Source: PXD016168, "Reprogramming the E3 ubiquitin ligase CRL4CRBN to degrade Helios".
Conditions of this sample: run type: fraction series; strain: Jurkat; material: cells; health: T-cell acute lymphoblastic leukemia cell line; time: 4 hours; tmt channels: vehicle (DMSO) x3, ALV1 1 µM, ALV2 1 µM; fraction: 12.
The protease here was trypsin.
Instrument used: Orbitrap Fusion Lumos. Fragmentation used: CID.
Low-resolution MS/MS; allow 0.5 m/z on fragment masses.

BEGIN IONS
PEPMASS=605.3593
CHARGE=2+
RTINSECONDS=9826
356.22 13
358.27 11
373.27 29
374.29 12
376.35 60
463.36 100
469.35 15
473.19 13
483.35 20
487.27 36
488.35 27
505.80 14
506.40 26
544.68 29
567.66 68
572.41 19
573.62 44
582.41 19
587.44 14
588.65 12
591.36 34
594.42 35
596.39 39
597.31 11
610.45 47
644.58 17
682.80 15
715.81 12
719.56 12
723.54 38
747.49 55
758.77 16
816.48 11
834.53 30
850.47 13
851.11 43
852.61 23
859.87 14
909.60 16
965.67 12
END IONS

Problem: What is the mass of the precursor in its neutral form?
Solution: The m/z less the proton mass (1.00728), all multiplied by 2, is 1208.704 Da.

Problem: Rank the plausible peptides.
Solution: MILELFSK[TMT6plex] [secure]

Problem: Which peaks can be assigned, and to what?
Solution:
- b3, 358.27
- y1, 376.35
- y2, 463.36
- b4-18, 469.35
- y6(2+), 483.35
- b4, 487.27
- a5, 572.41
- b5-18, 582.41
- precursor-18(2+), 596.39
- y3, 610.45
- y4, 723.54
- b6, 747.49
- b7-18, 816.48
- b7, 834.53
- y5, 852.61
- y6, 965.67

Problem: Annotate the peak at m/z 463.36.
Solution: The ion y2 accounts for m/z 463.36: the last 2 residues (SK), charge 1+.

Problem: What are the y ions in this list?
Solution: y1, y2, y3, y4, y5 and y6.